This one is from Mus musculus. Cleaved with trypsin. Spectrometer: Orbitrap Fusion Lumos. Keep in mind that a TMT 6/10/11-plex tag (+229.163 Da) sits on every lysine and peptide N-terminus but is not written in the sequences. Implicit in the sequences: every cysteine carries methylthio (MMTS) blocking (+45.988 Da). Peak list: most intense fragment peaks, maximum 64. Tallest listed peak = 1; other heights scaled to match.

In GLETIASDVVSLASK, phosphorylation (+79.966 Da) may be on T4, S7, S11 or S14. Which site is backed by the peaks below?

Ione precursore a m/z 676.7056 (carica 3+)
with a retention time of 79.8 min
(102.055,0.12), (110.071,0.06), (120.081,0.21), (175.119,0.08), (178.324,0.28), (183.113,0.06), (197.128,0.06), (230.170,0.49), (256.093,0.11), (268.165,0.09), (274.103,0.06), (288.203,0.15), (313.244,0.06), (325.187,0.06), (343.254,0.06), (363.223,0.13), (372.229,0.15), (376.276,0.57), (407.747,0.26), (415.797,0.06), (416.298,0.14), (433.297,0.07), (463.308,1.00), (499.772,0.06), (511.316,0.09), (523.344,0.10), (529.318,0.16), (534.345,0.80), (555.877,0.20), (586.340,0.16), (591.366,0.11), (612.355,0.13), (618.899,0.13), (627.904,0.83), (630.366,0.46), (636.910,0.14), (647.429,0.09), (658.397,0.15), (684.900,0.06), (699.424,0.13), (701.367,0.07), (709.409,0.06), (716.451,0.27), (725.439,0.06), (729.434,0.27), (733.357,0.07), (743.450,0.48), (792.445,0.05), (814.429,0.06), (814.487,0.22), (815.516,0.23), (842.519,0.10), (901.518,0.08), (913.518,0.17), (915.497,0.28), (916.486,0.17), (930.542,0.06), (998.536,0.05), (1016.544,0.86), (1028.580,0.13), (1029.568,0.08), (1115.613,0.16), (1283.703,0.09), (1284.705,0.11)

For y2 at 463.308, y3 at 534.345 and y4 at 647.429, S11 gives a match and placement on S14 gives none. b7 at 901.518, b8 at 1016.544 and b9 at 1115.613 will fit S11 but will not fit S7. When tested against b4 at 630.366, b5 at 743.450 and b8 at 1016.544, the placement at S11 holds and the placement at T4 does not. The answer is S11, corresponding to GLETIASDVVS[Phospho]LASK.

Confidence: firm
Assignments: 463.308 -> y2 | 1016.544 -> b8 | 534.345 -> y3 | 376.276 -> y1 | 230.170 -> intact tag | 743.450 -> b5 | 630.366 -> b4 | 716.451 -> y5-H3PO4 | 815.516 -> y6-H3PO4 | 814.487 -> b6 | 529.318 -> b3 | 1115.613 -> b9 | 612.355 -> b4-H2O | 102.055 -> immonium E | 1284.705 -> b11-H3PO4 iso1 | 256.093 -> internal-ASD-H2O | 647.429 -> y4 | 1283.703 -> b11-H3PO4 | 901.518 -> b7 | 814.429 -> y5 | 274.103 -> internal-ASD | 725.439 -> b5-H2O | 998.536 -> b8-H2O